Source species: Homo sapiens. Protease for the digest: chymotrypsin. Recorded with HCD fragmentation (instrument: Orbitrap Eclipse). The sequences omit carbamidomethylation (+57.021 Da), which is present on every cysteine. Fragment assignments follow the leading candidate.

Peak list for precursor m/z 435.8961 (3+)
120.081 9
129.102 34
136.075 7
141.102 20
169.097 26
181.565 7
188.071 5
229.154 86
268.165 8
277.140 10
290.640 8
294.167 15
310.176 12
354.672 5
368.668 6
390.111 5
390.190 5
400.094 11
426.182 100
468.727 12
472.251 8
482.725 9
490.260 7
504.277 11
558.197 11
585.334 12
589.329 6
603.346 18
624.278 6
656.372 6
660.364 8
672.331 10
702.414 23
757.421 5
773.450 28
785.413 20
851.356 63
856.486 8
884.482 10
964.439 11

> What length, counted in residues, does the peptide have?
Number of residues: 11.

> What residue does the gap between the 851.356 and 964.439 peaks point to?
The gap comes to 113.083. The residue that fits is leucine or isoleucine (L/I), residue mass 113.084.

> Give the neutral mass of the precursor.
1304.666 Da, calculated as (m/z − 1.00728) × 3.

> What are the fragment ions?
- 229.154: y2
- 294.167: b2
- 368.668: b6 2+
- 851.356: b7
- 426.182: b7 2+
- 964.439: b8
- 482.725: b8 2+
- 277.140: b2-NH3
- 558.197: int(PQGCD)

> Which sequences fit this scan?
HRPQGCDIIPL (99%)

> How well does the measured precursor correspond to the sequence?
Compared with the calculated m/z (435.8959), the error amounts to +0.4 ppm.

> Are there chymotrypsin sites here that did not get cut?
No site was missed.